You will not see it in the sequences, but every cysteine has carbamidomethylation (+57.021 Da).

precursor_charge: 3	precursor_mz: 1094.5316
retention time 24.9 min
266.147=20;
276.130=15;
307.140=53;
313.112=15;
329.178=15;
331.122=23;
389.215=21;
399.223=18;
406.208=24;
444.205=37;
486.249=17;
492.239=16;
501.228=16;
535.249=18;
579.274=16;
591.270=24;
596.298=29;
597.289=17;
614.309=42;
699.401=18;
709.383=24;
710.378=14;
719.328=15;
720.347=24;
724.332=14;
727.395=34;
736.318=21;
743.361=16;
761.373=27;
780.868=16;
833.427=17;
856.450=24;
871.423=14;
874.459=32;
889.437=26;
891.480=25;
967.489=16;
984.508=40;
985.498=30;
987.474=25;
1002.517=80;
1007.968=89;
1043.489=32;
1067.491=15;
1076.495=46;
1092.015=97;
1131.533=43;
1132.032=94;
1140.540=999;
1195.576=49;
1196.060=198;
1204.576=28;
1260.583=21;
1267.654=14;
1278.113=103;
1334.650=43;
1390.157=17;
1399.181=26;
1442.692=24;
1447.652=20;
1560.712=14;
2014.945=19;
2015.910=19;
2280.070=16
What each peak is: y2 +CK (307.140), y3 +V (406.208), y4 +E (535.249), y6 +SN (736.318), y13 (1447.652), y13++ (724.332), y14 +L (1560.712), y14++ (780.868), y18 (2014.945), y18++ (1007.968), y19++ +A (1043.489), y20++ +P (1092.015), y21 +P (2280.070), y21++ (1140.540), y22++ +Q (1204.576), y23++ +F (1278.113), y24++ +L (1334.650), b4 (399.223), b5 +S (486.249), b6 +Q (614.309), b7 +L (727.395), b8 +F (874.459), b9 +Q (1002.517), b12 +PPA (1267.654), y21-H2O++ (1131.533), y21-NH3++ (1132.032), y22-H2O++ (1195.576), y22-NH3++ (1196.060), y25-NH3++ (1390.157), b6-H2O (596.298), b6-NH3 (597.289), b7-H2O (709.383), b8-H2O (856.450), b9-H2O (984.508), b9-NH3 (985.498), a7 (699.401), PPA internal (266.147), FQ internal (276.130), N(deam)SQ-H2O internal (313.112), SQL internal (329.178), N(deam)SQ internal (331.122), QLF internal (389.215), LN(deam)SQ internal (444.205), PPAPE internal (492.239)
Assignment: LGLN(deam)SQLFQPPAPEVELGPSRGQESNEVCK (90%)
Modifications: deamidation on N4
Monoisotopic mass: 3280.6034 Da
Mass error: -9.3 ppm
Share of listed intensity explained: 86%
Source protein: ADAMTS-like protein 2 (Adamtsl2, Q7TSK7)
Residues: 386-415
Precursor neutral mass: 3280.573 Da
Stretches of unproven order: L1-N4, P13-E16, G18-E24, S25-N26, C29-K30

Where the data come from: In terms of species, the sample is from Mus musculus. The study maps glycan modifications on the thrombospondin type 1 repeats of ADAMTSL2, including O-fucosylation, glucose-fucose elongation, C-mannosylation and N-glycosylation. Recombinant mouse ADAMTSL2 (wild type or the geleophysic dysplasia mutant S641L) was expressed in HEK293T cells, purified and digested with trypsin or chymotrypsin for glycopeptide mass spectrometry. The digest was prepared with trypsin. Instrument = Q Exactive; fragmentation = HCD.